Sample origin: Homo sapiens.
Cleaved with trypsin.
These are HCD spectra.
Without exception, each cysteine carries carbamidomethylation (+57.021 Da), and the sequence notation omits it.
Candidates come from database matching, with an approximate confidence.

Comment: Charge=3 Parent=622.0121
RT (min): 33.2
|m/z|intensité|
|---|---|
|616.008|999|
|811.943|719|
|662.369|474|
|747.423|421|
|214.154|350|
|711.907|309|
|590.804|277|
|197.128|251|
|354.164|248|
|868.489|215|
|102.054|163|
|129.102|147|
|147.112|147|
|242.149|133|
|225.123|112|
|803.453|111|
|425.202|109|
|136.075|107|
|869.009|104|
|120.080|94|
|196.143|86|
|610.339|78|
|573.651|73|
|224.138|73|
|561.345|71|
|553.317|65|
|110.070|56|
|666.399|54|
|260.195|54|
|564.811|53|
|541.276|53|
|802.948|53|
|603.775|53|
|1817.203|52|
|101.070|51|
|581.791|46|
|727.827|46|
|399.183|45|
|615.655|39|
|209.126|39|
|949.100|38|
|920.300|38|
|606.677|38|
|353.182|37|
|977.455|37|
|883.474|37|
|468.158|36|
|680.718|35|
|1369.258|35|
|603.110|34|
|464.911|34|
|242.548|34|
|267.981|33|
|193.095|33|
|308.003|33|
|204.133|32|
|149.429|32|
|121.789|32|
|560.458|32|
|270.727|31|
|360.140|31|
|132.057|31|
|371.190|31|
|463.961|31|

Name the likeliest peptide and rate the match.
{"QLEAVSDRVTVLYRSK": "very strong, 99%"}

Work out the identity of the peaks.
101.070: a(1)+, 102.054: E immonium, 129.102: y(1)-H2O+, 136.075: Y immonium, 147.112: y(1)+, 214.154: a(2)+, 224.138: b(2)-H2O+, 225.123: b(2)-NH3+, 242.149: b(2)+, 353.182: b(3)-H2O+, 354.164: b(3)-NH3+, 371.190: b(3)+, 425.202: b(4)-NH3+, 541.276: b(10)-H2O++, 553.317: y(4)+, 561.345: y(9)++, 610.339: y(10)-NH3++, 616.008: p-H2O+++, 662.369: y(11)++, 666.399: y(5)+, 711.907: y(12)++, 747.423: y(13)++, 802.948: y(14)-H2O++, 811.943: y(14)++, 868.489: y(15)++

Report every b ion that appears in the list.
b2 and b3.

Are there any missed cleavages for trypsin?
2, namely after R8 and R14.

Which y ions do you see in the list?
y1, y4, y5, y9, y11, y12, y13, y14 and y15.